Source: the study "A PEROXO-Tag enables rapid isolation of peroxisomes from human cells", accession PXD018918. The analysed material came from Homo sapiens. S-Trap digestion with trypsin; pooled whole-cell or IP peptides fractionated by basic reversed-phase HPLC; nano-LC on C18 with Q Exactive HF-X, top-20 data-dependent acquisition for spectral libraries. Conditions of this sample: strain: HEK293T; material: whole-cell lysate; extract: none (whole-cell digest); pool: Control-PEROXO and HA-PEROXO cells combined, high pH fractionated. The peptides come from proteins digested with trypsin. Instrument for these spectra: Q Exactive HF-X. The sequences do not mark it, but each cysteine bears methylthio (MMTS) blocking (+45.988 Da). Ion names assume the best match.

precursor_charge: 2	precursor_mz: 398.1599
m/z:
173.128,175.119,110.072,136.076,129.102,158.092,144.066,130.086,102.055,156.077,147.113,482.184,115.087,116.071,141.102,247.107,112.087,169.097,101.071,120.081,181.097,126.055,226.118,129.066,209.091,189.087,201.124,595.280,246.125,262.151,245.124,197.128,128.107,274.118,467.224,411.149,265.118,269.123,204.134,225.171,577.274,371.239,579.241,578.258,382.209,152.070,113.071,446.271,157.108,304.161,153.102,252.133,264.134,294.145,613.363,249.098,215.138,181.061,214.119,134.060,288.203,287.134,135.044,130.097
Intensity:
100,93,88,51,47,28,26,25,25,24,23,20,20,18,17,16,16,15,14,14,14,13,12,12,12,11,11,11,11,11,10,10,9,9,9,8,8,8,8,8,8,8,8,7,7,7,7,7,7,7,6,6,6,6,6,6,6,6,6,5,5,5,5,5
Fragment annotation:
175.119 → y1
262.151 → y2
411.149 → y3
482.184 → y4
579.241 → y5
157.108 → y1-H2O
158.092 → y1-NH3
245.124 → y2-NH3
189.087 → a2
112.087 → Imm-R-NH3
Best hit: DTPACSR, very strong, 98%
Molecular formula: C29H50N10O12S2
Share of listed intensity explained: 20%
Cleavages seen: 5 of 6
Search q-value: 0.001
Source protein: Condensin-2 complex subunit D3 (NCAPD3, P42695)
Position in protein: 1480-1486
Neutral mass: 794.305 Da